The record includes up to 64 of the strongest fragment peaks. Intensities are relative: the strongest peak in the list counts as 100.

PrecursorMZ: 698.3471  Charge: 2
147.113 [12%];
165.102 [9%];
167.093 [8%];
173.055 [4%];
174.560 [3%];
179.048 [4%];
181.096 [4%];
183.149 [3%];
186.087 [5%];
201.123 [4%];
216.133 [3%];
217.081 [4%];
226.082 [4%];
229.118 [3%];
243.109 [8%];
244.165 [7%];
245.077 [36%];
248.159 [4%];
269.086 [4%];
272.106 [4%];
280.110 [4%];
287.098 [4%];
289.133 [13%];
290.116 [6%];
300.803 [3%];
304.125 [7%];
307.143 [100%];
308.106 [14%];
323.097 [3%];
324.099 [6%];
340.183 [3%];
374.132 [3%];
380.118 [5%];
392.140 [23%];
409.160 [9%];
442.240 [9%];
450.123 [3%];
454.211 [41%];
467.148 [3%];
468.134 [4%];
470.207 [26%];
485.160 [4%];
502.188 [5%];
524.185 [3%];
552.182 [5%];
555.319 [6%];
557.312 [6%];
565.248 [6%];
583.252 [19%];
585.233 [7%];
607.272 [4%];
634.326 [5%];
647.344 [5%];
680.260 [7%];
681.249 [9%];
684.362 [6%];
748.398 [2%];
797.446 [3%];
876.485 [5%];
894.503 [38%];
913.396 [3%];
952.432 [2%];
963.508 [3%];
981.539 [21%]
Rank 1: GDNQSPIELH(cam)TK (prob. 90%)
Modified residues: carbamidomethylation on H10 | Chemical formula: C58H94N18O22 | Calculated monoisotopic mass: 1394.6790 Da | Mass error: +0.5 ppm | Matched intensity: 23% | Cleavages seen: 10 of 11 | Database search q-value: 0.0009 | Protein: Carbonic anhydrase 3 (Ca3, P14141) | Residues: 25-36 | Protein's organism: Rattus norvegicus | Measured neutral mass: 1394.680 Da | Residues whose order the peaks leave open: G1-D2
Explained peaks: y1 147.113, y2 248.159, y3 442.240, y4 555.319, y5 684.362, y6 797.446, y7 894.503, y8 981.539, b2 173.055, b3 287.098, b5 502.188, y7-H2O 876.485, y8-H2O 963.508, b3-H2O 269.086, b5-NH3 485.160, internal PIE 340.183, internal PIELH(cam) 647.344, internal PIELH(cam)T 748.398

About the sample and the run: The sample was sourced from Rattus norvegicus. Sample details: strain: Sprague-Dawley; material: liver; treatment: none (standard diet alone); dose: 0 mg/kg body weight; medium: standard diet; time: 12 weeks. The sample was digested using trypsin. Mass spectrometer: Q Exactive. Fragmentation method: HCD.